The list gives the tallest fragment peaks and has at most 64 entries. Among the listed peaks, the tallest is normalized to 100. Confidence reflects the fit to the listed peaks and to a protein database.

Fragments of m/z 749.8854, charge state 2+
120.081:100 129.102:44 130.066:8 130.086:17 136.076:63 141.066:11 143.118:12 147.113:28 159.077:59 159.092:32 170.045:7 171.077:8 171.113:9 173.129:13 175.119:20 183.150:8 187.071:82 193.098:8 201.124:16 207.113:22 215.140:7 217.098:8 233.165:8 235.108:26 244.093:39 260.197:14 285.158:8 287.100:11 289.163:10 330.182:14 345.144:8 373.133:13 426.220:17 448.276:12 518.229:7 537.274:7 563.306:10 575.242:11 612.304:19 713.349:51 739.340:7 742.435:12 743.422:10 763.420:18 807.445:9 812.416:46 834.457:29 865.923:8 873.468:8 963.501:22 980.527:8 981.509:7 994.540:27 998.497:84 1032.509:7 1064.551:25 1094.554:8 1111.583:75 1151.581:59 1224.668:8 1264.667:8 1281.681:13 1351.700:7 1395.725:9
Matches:
- FSISTEASLDSTLK: very strong
Monoisotopic mass: 1497.7563 Da; Precursor mass error: -0.0 ppm; Share of listed intensity explained: 34%; Bond coverage: 11 of 13; Source protein: Serpin domain-containing protein (LOC127368456, A0A8C4H2Q1); Protein positions: 308-321; Organism: Dicentrarchus labrax; Precursor neutral mass: 1497.756 Da; Order not shown by the fragments: S8-L9, S11-T12
Peak labels:
120.081  immonium F
1151.581  y11
129.102  y1-18
834.457  y8
147.113  y1
235.108  b2
1064.551  y10
207.113  a2
963.501  y9
763.420  y7
130.086  y1-17
330.182  b3-18
260.197  y2
448.276  y4
563.306  y5
1264.667  y12
217.098  b2-18
1351.700  y13
Probable second peptide in the scan: DAGEFGYDNGIIWVTWHNR, charge 3, m/z 750.68; its peaks: y1 175.119, b2 187.071, b3 244.093, y2 289.163, b4 373.133, y3 426.220, y4 612.304, y5 713.349, y6 812.416, y7 998.497, y8 1111.583, y9 1224.668, y10 1281.681, y11 1395.725

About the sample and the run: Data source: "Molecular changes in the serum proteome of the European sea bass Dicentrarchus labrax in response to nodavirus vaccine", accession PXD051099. The specimen is from Dicentrarchus labrax. Recorded for this sample: material: blood serum. Proteins were subjected to digestion with trypsin. Acquired on Orbitrap Exploris 480.